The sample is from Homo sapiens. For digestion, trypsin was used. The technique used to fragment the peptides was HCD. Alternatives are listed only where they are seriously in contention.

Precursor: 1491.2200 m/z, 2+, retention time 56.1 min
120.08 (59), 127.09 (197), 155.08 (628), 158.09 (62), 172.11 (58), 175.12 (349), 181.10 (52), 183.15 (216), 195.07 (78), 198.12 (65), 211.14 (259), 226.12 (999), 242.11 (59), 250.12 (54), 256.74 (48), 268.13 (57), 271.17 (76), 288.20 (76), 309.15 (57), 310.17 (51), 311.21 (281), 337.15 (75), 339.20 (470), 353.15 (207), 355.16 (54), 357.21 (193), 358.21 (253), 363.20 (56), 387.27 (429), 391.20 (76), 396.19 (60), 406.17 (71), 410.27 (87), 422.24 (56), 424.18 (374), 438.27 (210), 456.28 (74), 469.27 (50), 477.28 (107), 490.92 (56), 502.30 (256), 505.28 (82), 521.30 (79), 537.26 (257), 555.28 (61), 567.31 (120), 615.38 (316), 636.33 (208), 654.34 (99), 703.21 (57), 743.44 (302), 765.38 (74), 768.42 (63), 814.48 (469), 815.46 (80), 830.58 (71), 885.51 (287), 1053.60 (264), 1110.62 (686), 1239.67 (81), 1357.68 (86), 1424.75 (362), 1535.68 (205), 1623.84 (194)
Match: ESPGALVETSAGEEAQGQEGPAAAQLDVLR selected as M+1 (prob. 90%)
Formula: C124H202N36O49
Calculated mass: 2979.4421 Da
Explained intensity: 72%
Neutral mass: 2980.425 Da (M+1 peak)
Fragment assignments:
127.09 int(PG-CO)
155.08 int(PG)
158.09 y1-NH3
175.12 y1
226.12 int(PGA)
242.11 int(SPG)
271.17 y2-NH3
288.20 y2
339.20 int(PGAL)
353.15 b4-H2O
355.16 int(EGPA)
387.27 y3
424.18 b5-H2O
438.27 int(PGALV)
502.30 y4
537.26 b6-H2O
555.28 b6
567.31 int(PGALVE)
615.38 y5
636.33 b7-H2O
654.34 b7
743.44 y6
765.38 b8-H2O
814.48 y7
885.51 y8
1053.60 y10
1110.62 y11
1239.67 y12
1424.75 y14
1623.84 y16